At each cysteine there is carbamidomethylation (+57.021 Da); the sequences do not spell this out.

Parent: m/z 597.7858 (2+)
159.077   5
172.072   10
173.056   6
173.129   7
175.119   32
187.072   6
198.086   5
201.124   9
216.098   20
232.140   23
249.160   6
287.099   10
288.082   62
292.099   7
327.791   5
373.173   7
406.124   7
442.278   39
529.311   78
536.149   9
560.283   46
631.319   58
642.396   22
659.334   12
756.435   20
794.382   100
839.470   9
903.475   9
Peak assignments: {"y1": 175.119, "y2": 232.140, "y4": 442.278, "y5": 529.311, "y6": 642.396, "y7": 756.435, "y8": 903.475, "b3": 292.099, "y8-CH4SO": 839.470, "b5-NH3": 536.149}
Proposed peptides: {"SGM(ox)M(ox)NISPIGR": "99%"}
Modified residues: oxidation on M3 and oxidation on M4; Theoretical neutral mass: 1193.5533 Da; Error: +3.2 ppm; Bond coverage: 7 of 10; Precursor neutral mass: 1193.557 Da; Order taken from the database: S1-M3, P8-I9

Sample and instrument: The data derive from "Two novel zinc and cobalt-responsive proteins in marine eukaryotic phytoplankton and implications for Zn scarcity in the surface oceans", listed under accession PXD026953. Log-phase biomass pooled from duplicate cultures; SDS/HEPES lysis, DTT/iodoacetamide, magnetic bead (SP3-like) cleanup, overnight trypsin digestion; reverse-phase LC-MS/MS on a Q Exactive, technical triplicate injections, spectral counting. The sample: organism: Thalassiosira pseudonana; strain: CCMP1335; material: whole cells; treatment: cobalt added (no zinc); time: log phase; medium: EDTA-buffered trace metal seawater medium. The protease used was trypsin. Mass spectrometer used: Q Exactive.